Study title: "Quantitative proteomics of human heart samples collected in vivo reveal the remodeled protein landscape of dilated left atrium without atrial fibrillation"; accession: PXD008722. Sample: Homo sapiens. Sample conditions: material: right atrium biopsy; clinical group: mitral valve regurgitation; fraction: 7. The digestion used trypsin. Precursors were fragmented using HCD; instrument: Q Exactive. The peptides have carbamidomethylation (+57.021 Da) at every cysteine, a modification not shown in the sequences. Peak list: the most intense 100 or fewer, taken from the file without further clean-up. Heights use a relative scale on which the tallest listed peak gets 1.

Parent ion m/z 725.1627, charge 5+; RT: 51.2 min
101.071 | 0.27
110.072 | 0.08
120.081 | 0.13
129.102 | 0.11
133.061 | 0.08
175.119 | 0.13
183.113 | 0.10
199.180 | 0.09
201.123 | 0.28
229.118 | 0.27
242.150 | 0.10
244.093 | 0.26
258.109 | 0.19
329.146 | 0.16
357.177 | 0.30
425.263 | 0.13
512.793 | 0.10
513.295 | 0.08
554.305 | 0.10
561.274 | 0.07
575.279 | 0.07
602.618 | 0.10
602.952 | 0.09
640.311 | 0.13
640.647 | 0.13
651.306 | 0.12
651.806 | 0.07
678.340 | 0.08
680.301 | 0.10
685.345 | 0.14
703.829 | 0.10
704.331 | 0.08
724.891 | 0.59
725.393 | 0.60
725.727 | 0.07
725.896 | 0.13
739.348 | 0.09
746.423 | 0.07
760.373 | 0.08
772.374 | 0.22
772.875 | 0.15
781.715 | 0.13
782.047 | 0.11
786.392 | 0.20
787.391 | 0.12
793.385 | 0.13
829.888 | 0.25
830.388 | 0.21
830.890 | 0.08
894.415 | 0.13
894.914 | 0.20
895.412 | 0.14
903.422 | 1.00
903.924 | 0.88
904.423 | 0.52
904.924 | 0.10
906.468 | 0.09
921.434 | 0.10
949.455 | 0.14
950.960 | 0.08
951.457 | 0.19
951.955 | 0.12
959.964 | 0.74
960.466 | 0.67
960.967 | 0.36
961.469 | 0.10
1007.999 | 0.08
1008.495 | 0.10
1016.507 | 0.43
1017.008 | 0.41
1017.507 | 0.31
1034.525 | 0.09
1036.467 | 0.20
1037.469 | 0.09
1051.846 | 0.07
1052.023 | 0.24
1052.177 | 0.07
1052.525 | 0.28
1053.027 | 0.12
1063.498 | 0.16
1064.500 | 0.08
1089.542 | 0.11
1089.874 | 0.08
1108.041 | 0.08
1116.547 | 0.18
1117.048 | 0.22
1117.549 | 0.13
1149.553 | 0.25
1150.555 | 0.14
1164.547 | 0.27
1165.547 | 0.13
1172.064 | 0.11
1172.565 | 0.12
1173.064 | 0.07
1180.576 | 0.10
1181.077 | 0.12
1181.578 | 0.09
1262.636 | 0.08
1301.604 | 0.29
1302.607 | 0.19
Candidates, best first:
1. IDQLEGDHQLIQEALIFDNKHTNYTMEHIR (prob. 99%)
Calculated mass: 3620.7682 Da
Error: +2.5 ppm
Bonds covered: 21 of 29
Protein's organism: Homo sapiens
Measured neutral mass: 3620.777 Da
Marked peaks:
y14++: 903.422
y14++ isotope: 903.924
y15++: 959.964
y15++ isotope: 960.466
y14++ 2nd isotope: 904.423
y16++: 1016.507
y16++ isotope: 1017.008
y15++ 2nd isotope: 960.967
y16++ 2nd isotope: 1017.507
b3: 357.177
y10: 1301.604
a2: 201.123
y17++ isotope: 1052.525
y9: 1164.547
imm(Q): 101.071
b2: 229.118
internal DQ: 244.093
b10: 1149.553
y13++: 829.888
y17++: 1052.023
y12++: 772.374
y18++ isotope: 1117.048
y13++ isotope: 830.388
b9: 1036.467
y14-NH3++: 894.914
y6: 786.392
y15-NH3++: 951.457
y10 isotope: 1302.607
internal QE: 258.109
y18++: 1116.547
y8: 1063.498
internal QEA: 329.146
y12++ isotope: 772.875
y5: 685.345
y7: 949.455
b10 isotope: 1150.555
y14-NH3++ isotope: 895.412
y3: 425.263
y9 isotope: 1165.547
y15+++: 640.311
y1: 175.119
imm(F): 120.081
y14-H2O++: 894.415
y15+++ isotope: 640.647
y18++ 2nd isotope: 1117.549
y6 isotope: 787.391
y17++ 2nd isotope: 1053.027
y10++: 651.306
y19-NH3++ isotope: 1172.565
y19++ isotope: 1181.077
y15-NH3++ isotope: 951.955
y19-NH3++: 1172.064
y15++ 3rd isotope: 961.469
y16-NH3++ isotope: 1008.495
internal QL: 242.150
y19++: 1180.576
y14++ 3rd isotope: 904.924
y14+++: 602.618
y4: 554.305
b9 isotope: 1037.469
y14+++ isotope: 602.952
y19++ 2nd isotope: 1181.578
imm(H): 110.072
b13++: 760.373
y16-NH3++: 1007.999
b11: 1262.636
y18-NH3++: 1108.041
y13++ 2nd isotope: 830.890
y8 isotope: 1064.500
y10++ isotope: 651.806
b10++: 575.279
y19-NH3++ 2nd isotope: 1173.064